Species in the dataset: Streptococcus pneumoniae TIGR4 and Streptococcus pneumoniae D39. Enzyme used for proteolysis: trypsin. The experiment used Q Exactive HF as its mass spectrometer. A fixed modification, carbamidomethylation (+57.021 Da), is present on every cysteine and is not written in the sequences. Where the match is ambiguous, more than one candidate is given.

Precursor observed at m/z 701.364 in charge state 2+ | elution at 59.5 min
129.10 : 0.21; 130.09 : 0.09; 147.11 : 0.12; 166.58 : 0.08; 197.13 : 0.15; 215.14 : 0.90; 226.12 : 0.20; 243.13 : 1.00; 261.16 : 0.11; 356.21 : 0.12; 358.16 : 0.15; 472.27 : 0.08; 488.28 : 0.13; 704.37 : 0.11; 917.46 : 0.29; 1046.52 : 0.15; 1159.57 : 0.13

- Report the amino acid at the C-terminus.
  Lysine (K).

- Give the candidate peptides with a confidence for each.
  IELEDVSQNLNK [0.99]

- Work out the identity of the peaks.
  129.10 [y1-H2O], 130.09 [y1-NH3], 147.11 [y1], 215.14 [a2], 243.13 [b2], 261.16 [y2], 356.21 [b3], 358.16 [int LED], 488.28 [y4], 917.46 [y8], 1046.52 [y9], 1159.57 [y10]

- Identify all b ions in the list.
  b2 and b3.

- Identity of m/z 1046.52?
  Assignment for m/z 1046.52: y9, i.e. the last 9 residues (EDVSQNLNK), charge 1+.